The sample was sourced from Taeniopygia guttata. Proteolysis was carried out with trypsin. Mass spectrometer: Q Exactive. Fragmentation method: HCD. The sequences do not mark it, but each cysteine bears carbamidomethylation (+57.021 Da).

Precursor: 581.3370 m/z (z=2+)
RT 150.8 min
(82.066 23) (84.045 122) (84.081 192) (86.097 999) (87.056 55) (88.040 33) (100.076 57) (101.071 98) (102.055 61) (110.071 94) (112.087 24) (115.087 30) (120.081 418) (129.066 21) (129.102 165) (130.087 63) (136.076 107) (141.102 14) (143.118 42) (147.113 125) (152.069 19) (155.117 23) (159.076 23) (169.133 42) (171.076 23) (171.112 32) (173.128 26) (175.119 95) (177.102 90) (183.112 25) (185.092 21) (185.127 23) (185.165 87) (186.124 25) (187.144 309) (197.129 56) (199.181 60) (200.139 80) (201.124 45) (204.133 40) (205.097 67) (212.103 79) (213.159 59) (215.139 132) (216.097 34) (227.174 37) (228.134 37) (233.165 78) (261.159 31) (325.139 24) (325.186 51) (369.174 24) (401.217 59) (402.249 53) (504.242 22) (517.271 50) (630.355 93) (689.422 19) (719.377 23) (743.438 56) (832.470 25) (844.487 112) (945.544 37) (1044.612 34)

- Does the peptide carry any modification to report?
  No reportable modification.

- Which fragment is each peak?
  84.045 = imm Q-NH3 | 86.097 = imm L/I | 88.040 = imm D | 101.071 = imm Q | 112.087 = imm R-NH3 | 120.081 = imm F | 175.119 = y1 | 177.102 = a2 | 187.144 = int IT-CO | 197.129 = int IT-H2O | 199.181 = int IL-CO | 200.139 = int VQ-CO | 205.097 = b2 | 215.139 = int IT | 227.174 = int IL | 228.134 = int VQ | 233.165 = int FI-CO | 261.159 = int FI | 401.217 = b4-H2O | 402.249 = y3 | 517.271 = y4 | 630.355 = y5 | 743.438 = y6 | 844.487 = y7

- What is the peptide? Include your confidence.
  GFITILDVQR (confidence 0.99)

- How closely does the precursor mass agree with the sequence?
  Theoretical m/z 581.3350; mass error +3.5 ppm.

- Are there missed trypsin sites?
  None.

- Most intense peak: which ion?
  m/z 86.097: imm L/I, the immonium ion of leucine or isoleucine.

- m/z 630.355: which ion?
  The peak at m/z 630.355 is assigned to y5, which represents the last 5 residues (LDVQR), charge 1+.